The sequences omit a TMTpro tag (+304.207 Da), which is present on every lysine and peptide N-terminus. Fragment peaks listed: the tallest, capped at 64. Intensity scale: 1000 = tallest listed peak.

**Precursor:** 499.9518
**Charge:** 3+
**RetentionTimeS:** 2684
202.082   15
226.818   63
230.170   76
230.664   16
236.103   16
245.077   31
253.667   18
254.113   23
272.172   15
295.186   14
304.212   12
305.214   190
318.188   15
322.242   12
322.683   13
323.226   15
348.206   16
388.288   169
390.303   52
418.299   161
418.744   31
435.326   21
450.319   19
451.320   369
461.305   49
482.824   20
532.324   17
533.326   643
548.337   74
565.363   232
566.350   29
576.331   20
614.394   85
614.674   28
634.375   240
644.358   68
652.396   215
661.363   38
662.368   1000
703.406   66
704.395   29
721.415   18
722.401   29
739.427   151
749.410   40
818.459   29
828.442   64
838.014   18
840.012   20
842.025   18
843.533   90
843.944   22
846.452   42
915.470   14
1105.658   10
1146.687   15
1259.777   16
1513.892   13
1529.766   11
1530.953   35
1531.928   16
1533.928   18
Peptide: LDEPSSNK - very strong
Modifications: only the fixed ones | Theoretical neutral mass: 1496.8332 Da | Mass error: +0.3 ppm | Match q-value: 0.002 | Neutral mass: 1496.834 Da
Peak labels:
202.082,internal-SN
245.077,internal-DE
305.214,tag ion
318.188,y3-NH3(2+)
390.303,a1
418.299,b1
418.744,y5(2+)
451.320,y1
533.326,b2
548.337,y2-NH3
565.363,y2
634.375,a3
644.358,b3-H2O
652.396,y3
662.368,b3
721.415,y4-H2O
722.401,y4-NH3
739.427,y4
818.459,a5
828.442,b5-H2O
846.452,b5
915.470,b6-H2O

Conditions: Digestion was done with trypsin. Instrument: Orbitrap Fusion Lumos.